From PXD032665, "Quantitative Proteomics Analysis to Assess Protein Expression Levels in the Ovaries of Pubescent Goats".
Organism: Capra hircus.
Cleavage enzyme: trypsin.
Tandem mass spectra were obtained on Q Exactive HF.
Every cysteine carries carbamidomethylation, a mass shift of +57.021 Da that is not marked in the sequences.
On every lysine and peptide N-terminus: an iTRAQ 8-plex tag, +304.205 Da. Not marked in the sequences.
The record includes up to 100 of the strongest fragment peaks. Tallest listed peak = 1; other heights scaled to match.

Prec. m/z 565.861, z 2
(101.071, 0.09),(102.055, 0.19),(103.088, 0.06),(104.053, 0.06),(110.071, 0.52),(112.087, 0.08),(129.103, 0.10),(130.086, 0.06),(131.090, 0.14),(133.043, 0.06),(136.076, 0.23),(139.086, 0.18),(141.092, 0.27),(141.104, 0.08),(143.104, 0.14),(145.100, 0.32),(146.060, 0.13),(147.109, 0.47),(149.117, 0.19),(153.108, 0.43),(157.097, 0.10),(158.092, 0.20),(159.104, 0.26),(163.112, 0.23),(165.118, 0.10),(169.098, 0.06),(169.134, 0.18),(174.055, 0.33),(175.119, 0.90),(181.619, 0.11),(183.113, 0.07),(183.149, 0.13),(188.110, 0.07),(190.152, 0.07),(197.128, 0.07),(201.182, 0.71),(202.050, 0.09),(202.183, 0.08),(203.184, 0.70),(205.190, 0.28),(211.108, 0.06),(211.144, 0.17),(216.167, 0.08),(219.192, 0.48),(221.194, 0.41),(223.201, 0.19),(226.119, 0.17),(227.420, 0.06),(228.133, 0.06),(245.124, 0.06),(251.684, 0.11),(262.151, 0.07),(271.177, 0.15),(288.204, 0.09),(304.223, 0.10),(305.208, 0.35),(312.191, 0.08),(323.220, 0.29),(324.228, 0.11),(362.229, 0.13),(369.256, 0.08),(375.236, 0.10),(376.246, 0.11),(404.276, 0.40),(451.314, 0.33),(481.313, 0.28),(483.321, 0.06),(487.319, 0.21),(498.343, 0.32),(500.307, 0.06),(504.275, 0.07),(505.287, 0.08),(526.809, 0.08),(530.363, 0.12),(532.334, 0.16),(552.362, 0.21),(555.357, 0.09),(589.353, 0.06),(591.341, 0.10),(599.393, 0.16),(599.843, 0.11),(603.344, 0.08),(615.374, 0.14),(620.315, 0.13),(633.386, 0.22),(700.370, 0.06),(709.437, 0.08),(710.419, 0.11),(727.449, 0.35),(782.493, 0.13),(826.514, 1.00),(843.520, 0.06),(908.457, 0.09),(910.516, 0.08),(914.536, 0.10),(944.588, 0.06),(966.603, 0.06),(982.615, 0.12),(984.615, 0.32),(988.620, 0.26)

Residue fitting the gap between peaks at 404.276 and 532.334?
Taking the difference yields 128.058, in agreement with glutamine (Q), residue mass 128.059.

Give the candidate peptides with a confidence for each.
1. VQTPLLR (confidence 0.85)

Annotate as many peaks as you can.
imm Q 101.071, imm R-17 112.087, y1-17 158.092, y1 175.119, y2-17 271.177, y2 288.204, TPL internal 312.191, PLL internal 324.228, b1 404.276, y4-17 481.313, y4 498.343, b2 532.334, y5 599.393, b3-18 615.374, b3 633.386, y6-18 709.437, y6-17 710.419, y6 727.449, b5-17 826.514, b5 843.520